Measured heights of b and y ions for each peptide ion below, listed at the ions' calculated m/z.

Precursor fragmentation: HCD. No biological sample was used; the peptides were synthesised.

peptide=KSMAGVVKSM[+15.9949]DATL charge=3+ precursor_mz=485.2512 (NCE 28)
[132.102, 100] <y1>
[216.134, 4] <b2>
[233.150, 60] <y2>
[287.655, 4] <b6^2>
[347.175, 5] <b3>
[418.212, 10] <b4>
[475.233, 18] <b5>
[518.270, 10] <b10^2>
[518.771, 6] <y10^2>
[574.302, 45] <b6>
[575.783, 73] <b11^2>
[611.302, 42] <b12^2>
[661.826, 47] <b13^2>
[673.370, 42] <b7>

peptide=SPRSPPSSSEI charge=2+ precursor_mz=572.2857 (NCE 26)
[132.102, 24] <y1>
[261.145, 18] <y2>
[311.669, 9] <b6^2>
[341.193, 10] <b3>
[348.177, 14] <y3>
[355.185, 4] <b7^2>
[398.701, 15] <b8^2>
[428.225, 26] <b4>
[442.217, 22] <b9^2>
[506.738, 100] <b10^2>
[525.278, 10] <b5>
[619.293, 13] <y6>
[709.363, 29] <b7>
[716.346, 17] <y7>
[796.395, 65] <b8>
[803.378, 6] <y8>
[883.427, 64] <b9>
[1012.469, 66] <b10>

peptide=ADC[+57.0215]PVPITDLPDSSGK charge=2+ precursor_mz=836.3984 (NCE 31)
[147.113, 1] <y1>
[187.071, 2] <b2>
[204.134, 1] <y2>
[291.166, 1] <y3>
[347.102, 31] <b3>
[378.198, 2] <y4>
[444.155, 8] <b4>
[543.223, 13] <b5>
[565.290, 14] <y11^2>
[590.278, 20] <y6>
[614.825, 1] <y12^2>
[663.351, 2] <y13^2>
[703.362, 7] <y7>
[743.366, 7] <y14^2>
[753.360, 2] <b7>
[818.389, 7] <y8>
[919.437, 12] <y9>
[1032.521, 3] <y10>
[1129.573, 100] <y11>
[1228.642, 3] <y12>
[1325.695, 16] <y13>

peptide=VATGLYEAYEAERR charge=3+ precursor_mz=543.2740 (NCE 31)
[166.114, 2] <y2^2>
[171.113, 15] <b2>
[175.119, 6] <y1>
[266.154, 1] <y4^2>
[272.160, 4] <b3>
[331.220, 4] <y2>
[412.206, 2] <y6^2>
[447.725, 6] <y7^2>
[512.246, 9] <y8^2>
[531.300, 2] <y4>
[593.778, 30] <y9^2>
[650.320, 11] <y10^2>
[660.342, 1] <y5>
[678.831, 32] <y11^2>
[729.355, 100] <y12^2>
[764.873, 44] <y13^2>
[894.443, 1] <y7>

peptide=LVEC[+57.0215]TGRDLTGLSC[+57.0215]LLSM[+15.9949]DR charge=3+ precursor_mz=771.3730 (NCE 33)
[175.119, 64] <y1>
[213.160, 61] <b2>
[290.146, 15] <y2>
[342.202, 17] <b3>
[437.181, 17] <y3>
[455.710, 13] <y7^2>
[524.213, 100] <y4>
[601.795, 22] <b11^2>
[637.297, 99] <y5>
[658.337, 21] <b12^2>
[750.381, 64] <y6>
[855.419, 15] <y15^2>
[905.943, 17] <y16^2>
[910.412, 33] <y7>
[931.430, 18] <b8>
[985.958, 26] <y17^2>
[997.444, 58] <y8>
[1044.514, 21] <b9>
[1050.480, 87] <y18^2>
[1100.014, 21] <y19^2>
[1145.562, 25] <b10>
[1167.550, 12] <y10>
[1202.583, 57] <b11>
[1315.667, 22] <b12>

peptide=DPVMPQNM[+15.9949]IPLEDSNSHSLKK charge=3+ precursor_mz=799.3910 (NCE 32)
[147.113, 6] <y1>
[213.087, 32] <b2>
[275.208, 7] <y2>
[312.155, 100] <b3>
[388.292, 2] <y3>
[443.196, 19] <b4>
[450.749, 2] <y8^2>
[475.324, 7] <y4>
[540.249, 1] <b5>
[572.783, 3] <y10^2>
[612.383, 6] <y5>
[629.325, 3] <y11^2>
[668.307, 5] <b6>
[677.852, 18] <y12^2>
[699.415, 5] <y6>
[734.394, 3] <y13^2>
[782.350, 9] <b7>
[813.458, 3] <y7>
[864.933, 5] <y15^2>
[900.490, 12] <y8>
[928.962, 1] <y16^2>
[929.386, 6] <b8>
[977.489, 38] <y17^2>
[1015.517, 14] <y9>
[1042.470, 3] <b9>
[1043.009, 8] <y18^2>
[1144.559, 12] <y10>
[1257.643, 5] <y11>
[1354.696, 88] <y12>
[1467.780, 5] <y13>
[1614.816, 2] <y14>
[1728.859, 2] <y15>

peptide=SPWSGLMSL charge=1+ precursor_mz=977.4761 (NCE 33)
[185.092, 43] <b2>
[219.134, 16] <y2>
[350.174, 10] <y3>
[371.171, 100] <b3>
[458.203, 44] <b4>
[515.225, 55] <b5>
[607.312, 6] <y6>
[628.309, 73] <b6>
[759.349, 19] <b7>
[846.381, 4] <b8>
[890.444, 7] <y8>

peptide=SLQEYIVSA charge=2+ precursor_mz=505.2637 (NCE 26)
[177.087, 100] <y2>
[201.123, 12] <b2>
[276.155, 10] <y3>
[329.182, 6] <b3>
[458.225, 16] <b4>
[621.288, 37] <b5>
[734.372, 26] <b6>
[833.440, 9] <b7>